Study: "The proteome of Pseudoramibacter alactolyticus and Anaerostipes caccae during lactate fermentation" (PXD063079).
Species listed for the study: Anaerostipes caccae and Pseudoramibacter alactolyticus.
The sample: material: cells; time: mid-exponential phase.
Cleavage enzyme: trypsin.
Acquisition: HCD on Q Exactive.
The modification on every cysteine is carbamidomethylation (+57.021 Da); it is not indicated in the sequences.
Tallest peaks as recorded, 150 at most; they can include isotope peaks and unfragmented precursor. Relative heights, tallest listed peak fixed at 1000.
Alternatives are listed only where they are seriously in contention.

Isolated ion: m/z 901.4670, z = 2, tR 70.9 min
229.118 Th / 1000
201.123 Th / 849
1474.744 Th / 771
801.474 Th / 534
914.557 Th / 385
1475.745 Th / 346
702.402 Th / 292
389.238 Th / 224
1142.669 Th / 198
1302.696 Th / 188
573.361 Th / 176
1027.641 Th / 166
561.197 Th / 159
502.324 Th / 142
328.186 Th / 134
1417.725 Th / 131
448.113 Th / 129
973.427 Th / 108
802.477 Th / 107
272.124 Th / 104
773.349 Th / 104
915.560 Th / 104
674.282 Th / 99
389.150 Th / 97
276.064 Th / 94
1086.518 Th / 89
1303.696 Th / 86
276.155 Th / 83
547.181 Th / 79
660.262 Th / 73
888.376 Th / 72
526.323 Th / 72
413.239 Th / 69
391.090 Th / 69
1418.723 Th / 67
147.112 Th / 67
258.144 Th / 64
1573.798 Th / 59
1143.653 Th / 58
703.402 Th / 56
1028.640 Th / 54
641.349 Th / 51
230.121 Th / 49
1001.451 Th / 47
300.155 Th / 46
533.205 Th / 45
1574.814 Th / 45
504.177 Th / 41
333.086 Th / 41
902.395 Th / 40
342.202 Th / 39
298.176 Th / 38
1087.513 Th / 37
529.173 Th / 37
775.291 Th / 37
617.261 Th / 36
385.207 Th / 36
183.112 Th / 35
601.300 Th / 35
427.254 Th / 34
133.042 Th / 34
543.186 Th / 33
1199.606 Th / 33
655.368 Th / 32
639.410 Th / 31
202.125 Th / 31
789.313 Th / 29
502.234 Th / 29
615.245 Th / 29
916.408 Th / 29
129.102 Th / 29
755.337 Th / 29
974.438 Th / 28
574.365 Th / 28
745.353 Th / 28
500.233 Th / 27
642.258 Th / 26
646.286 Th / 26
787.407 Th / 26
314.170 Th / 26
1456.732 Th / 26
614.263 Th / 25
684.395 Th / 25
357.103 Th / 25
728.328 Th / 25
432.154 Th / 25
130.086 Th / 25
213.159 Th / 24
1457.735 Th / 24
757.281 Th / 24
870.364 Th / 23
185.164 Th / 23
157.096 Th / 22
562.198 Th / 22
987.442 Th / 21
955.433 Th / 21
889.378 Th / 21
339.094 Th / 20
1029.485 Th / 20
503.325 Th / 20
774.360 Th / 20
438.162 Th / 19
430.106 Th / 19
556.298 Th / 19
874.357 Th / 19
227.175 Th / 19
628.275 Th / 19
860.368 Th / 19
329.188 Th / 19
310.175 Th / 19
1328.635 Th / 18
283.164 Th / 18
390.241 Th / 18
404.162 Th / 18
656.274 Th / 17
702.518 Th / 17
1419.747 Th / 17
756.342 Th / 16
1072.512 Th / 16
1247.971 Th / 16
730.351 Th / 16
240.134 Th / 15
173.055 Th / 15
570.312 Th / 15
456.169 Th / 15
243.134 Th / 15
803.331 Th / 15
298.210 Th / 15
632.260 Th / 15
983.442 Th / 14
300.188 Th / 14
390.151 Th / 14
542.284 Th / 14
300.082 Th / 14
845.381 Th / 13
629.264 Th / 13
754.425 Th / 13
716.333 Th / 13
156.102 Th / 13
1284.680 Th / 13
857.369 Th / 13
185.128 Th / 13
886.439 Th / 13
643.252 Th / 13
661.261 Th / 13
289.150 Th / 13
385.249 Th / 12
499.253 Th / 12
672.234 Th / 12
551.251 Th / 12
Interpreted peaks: 229.118 -> b2; 201.123 -> a2; 1474.744 -> y13; 801.474 -> y7; 914.557 -> y8; 1475.745 -> y13 isotope; 702.402 -> y6; 389.238 -> y3; 1142.669 -> y10; 1302.696 -> y11; 573.361 -> y5; 1027.641 -> y9; 502.324 -> y4; 328.186 -> b3; 1417.725 -> y12; 448.113 -> int GDCD; 802.477 -> y7 isotope; 272.124 -> int VGD; 915.560 -> y8 isotope; 389.150 -> int CDL; 276.064 -> int DC; 1303.696 -> y11 isotope; 276.155 -> y2; 660.262 -> b6; 888.376 -> b8; 413.239 -> int IVEA; 391.090 -> int DCD; 1418.723 -> y12 isotope; 147.112 -> y1; 258.144 -> y2-H2O; 1573.798 -> y14; 703.402 -> y6 isotope; 1028.640 -> y9 isotope; 230.121 -> b2 isotope; 1001.451 -> b9; 300.155 -> int VEA; 1574.814 -> y14 isotope; 504.177 -> int DCDL; 333.086 -> int GDC; 342.202 -> int DLI; 775.291 -> b7; 385.207 -> b4; 427.254 -> int EAIL; 133.042 -> imm C(cam); 202.125 -> a2 isotope; 502.234 -> int CDLI; 129.102 -> y1-H2O; 574.365 -> y5 isotope; 500.233 -> b5; 642.258 -> b6-H2O; 787.407 -> y14 2+; 314.170 -> int EAI; 1456.732 -> y13-H2O; 684.395 -> y6-H2O; 432.154 -> int VGDC; 130.086 -> y1-NH3; 213.159 -> int LV; 1457.735 -> y13-H2O isotope; 757.281 -> b7-H2O; 870.364 -> b8-H2O; 185.164 -> int LV-CO; 157.096 -> int VG; 889.378 -> b8 isotope; 503.325 -> y4 isotope; 227.175 -> int LI; 329.188 -> b3 isotope; 310.175 -> b3-H2O; 390.241 -> y3 isotope; 173.055 -> int GD; 243.134 -> int LE; 298.210 -> int AIL; 983.442 -> b9-H2O; 300.188 -> a3; 390.151 -> int CDL isotope; 1284.680 -> y11-H2O; 185.128 -> int AI; 661.261 -> b6 isotope
Call: DLVGDCDLIVEAILEK (0.99)
Modified residues: only the fixed ones; Formula: C78H132N18O28S; Monoisotopic mass: 1800.9179 Da; Matched intensity: 79%; Cleavages seen: 14 of 15; Source protein: 3-hydroxybutyryl-CoA dehydrogenase (HMP0721_1665, E6MHW0); Position in protein: 77-92; Precursor neutral mass: 1800.919 Da; Order not fixed by the main ion series: D1-L2